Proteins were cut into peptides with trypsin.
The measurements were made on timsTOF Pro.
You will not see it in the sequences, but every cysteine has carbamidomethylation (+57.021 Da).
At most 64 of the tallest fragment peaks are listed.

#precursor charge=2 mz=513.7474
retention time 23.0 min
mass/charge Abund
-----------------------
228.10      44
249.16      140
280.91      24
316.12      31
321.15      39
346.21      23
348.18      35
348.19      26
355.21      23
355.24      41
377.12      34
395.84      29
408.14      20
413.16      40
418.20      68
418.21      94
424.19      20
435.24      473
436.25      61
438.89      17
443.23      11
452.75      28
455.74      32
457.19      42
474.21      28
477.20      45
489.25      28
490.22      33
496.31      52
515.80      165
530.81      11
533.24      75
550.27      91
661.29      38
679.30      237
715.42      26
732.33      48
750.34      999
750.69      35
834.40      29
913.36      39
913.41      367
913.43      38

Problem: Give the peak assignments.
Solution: a2 = 249.16, int. AED = 316.12, y2-NH3 = 321.15, b3 = 348.19, y3-NH3 = 418.21, y3 = 435.24, y4-NH3 = 533.24, y4 = 550.27, y5-H2O = 661.29, y5 = 679.30, y6-H2O = 732.33, y6 = 750.34, y7 = 913.41

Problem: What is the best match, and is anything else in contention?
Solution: IYAEDPYR
Confidence in the match: 99%

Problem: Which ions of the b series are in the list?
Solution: b3.